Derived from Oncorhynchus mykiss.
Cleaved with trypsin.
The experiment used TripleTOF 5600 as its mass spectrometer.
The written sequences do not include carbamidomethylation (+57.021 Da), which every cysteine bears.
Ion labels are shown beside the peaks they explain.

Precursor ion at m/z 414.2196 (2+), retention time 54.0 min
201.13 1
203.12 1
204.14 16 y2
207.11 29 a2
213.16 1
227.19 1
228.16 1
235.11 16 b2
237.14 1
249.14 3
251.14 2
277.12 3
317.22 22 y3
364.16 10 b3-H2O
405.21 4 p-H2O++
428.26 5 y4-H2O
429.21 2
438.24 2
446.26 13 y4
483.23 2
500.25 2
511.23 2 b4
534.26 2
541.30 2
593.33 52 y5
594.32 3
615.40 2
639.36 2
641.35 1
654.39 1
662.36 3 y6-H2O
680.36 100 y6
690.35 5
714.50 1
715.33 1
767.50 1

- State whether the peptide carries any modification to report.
  Modifications to report: none.

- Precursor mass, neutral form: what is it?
  826.425 Da, found by subtracting 1.00728 from the m/z and multiplying the difference by 2.

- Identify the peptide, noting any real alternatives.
  FSFELGK
ID confidence: almost certain
Could also be: none close

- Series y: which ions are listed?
  y2, y3, y4, y5 and y6.

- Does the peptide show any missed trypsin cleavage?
  No.

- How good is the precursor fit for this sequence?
  Theoretical m/z = 414.2185, thus error = +2.6 ppm.